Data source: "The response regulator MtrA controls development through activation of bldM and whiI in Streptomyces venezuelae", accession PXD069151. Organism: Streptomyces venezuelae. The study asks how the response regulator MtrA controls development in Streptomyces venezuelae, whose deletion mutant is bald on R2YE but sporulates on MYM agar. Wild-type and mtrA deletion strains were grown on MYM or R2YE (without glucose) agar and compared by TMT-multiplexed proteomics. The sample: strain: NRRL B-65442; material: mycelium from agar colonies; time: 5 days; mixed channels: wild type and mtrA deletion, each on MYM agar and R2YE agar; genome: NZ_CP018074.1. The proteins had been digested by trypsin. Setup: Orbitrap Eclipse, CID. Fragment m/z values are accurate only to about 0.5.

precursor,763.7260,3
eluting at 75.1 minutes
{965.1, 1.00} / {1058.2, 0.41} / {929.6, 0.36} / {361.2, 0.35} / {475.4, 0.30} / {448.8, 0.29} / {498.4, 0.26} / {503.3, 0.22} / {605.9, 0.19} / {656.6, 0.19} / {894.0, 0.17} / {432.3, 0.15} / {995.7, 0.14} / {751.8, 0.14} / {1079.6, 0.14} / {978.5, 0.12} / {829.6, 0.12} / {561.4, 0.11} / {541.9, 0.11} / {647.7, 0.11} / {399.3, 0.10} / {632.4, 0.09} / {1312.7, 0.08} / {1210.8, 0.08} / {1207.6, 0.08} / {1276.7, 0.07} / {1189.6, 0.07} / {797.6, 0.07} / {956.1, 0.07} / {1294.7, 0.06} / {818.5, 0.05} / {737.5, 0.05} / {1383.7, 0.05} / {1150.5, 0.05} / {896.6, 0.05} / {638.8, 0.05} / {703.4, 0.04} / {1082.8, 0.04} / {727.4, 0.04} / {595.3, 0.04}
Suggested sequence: (+304.21)-GLPPQVVSGATC(+57.02)DAEAAWR
Match probability: 99%
Chemical formula: C93[13C]7H158N26[15N]2O31S | Error: +0.8 ppm | Intensity explained: 92% | From protein: Probable cell division protein WhiA (whiA, A0A5P2DGB6) | Residues: 113-131 | Neutral mass: 2288.156 Da | Residues the ladder does not order: G1-L2, P3-Q5
Assigned peaks:
{965.1, 1.00} <b17²⁺> / {1058.2, 0.41} <b18²⁺> / {929.6, 0.36} <b16²⁺> / {361.2, 0.35} <y2> / {475.4, 0.30} <b2> / {448.8, 0.29} <b6²⁺> / {498.4, 0.26} <b7²⁺> / {503.3, 0.22} <y4> / {605.9, 0.19} <b10²⁺> / {656.6, 0.19} <b11²⁺> / {894.0, 0.17} <b15²⁺> / {432.3, 0.15} <y3> / {995.7, 0.14} <b7> / {751.8, 0.14} <n/a> / {1079.6, 0.14} <y9> / {978.5, 0.12} <y8> / {829.6, 0.12} <b14²⁺> / {561.4, 0.11} <b9-H2O²⁺> / {541.9, 0.11} <b8²⁺> / {647.7, 0.11} <b11-H2O²⁺ or y12²⁺> / {399.3, 0.10} <b5²⁺> / {632.4, 0.09} <y5> / {1312.7, 0.08} <n/a> / {1210.8, 0.08} <b10> / {1207.6, 0.08} <y11> / {1276.7, 0.07} <n/a> / {1189.6, 0.07} <y11-H2O> / {797.6, 0.07} <b5> / {956.1, 0.07} <n/a> / {1294.7, 0.06} <y12> / {818.5, 0.05} <y7> / {737.5, 0.05} <n/a> / {1383.7, 0.05} <n/a> / {1150.5, 0.05} <y10> / {896.6, 0.05} <b6> / {638.8, 0.05} <y12-H2O²⁺> / {703.4, 0.04} <y6> / {1082.8, 0.04} <b8> / {727.4, 0.04} <b12-H2O²⁺> / {595.3, 0.04} <y11-H2O²⁺>